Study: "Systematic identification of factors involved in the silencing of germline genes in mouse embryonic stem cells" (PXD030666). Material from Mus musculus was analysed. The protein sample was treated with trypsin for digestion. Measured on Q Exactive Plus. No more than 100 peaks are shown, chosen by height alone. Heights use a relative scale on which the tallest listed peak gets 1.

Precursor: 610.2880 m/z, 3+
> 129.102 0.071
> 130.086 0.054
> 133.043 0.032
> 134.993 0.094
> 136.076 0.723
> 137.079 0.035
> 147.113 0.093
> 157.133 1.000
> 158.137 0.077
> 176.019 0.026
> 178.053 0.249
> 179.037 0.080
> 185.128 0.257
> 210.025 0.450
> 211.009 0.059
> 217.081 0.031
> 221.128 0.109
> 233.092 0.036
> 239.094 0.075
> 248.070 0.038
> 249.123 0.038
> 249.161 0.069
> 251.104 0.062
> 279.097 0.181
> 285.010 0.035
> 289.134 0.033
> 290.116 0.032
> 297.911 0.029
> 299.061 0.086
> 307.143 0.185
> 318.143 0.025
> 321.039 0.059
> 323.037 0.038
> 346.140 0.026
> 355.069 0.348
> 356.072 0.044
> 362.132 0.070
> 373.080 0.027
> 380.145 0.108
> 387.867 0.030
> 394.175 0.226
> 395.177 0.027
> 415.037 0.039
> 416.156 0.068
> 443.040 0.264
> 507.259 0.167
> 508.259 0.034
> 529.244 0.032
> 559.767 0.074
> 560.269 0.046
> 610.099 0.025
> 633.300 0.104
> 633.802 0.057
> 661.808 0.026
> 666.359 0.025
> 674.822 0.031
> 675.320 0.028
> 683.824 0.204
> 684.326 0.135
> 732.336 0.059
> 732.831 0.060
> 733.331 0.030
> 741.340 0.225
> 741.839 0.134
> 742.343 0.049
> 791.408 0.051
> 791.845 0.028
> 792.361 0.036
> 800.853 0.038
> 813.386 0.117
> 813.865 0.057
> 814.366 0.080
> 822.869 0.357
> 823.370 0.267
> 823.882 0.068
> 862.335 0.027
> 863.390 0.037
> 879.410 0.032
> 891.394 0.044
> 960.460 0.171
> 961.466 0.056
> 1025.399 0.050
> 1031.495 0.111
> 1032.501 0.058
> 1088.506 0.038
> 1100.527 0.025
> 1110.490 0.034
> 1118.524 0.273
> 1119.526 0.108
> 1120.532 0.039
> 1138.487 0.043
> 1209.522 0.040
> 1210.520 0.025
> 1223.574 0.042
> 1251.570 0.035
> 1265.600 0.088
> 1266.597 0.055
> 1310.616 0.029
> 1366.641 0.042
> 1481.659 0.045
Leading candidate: no reliable match